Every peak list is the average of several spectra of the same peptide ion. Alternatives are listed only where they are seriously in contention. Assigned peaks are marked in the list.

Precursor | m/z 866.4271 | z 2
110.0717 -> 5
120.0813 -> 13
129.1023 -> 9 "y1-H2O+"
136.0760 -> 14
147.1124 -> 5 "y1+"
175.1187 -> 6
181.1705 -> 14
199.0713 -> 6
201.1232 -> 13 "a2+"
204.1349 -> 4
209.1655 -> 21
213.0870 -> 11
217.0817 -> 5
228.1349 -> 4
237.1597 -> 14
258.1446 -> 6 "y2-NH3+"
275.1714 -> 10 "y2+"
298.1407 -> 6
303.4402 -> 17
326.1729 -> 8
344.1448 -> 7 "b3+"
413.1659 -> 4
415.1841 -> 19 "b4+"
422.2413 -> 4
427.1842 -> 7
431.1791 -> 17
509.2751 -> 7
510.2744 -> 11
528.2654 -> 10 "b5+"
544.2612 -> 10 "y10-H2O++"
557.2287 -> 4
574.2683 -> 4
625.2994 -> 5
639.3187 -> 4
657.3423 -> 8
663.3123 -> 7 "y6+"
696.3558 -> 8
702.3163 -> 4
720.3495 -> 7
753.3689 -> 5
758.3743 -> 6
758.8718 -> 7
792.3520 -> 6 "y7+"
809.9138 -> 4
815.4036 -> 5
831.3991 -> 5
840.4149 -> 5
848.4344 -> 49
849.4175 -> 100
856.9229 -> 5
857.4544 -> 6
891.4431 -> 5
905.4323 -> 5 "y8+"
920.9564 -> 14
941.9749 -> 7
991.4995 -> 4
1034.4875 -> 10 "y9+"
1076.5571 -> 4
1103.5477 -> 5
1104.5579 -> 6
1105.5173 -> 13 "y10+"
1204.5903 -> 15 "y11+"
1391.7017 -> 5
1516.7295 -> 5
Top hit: DIDAIVAEIEGCEVQK (prob. 0.99)
Modified residues: none; Molecular formula: C73H122N18O28S; Explained intensity: 22%; Backbone bonds with an ion: 10 of 15; Order taken from the database: D1-D3, G11-V14

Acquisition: Derived from Escherichia coli. The data were collected using HCD fragmentation.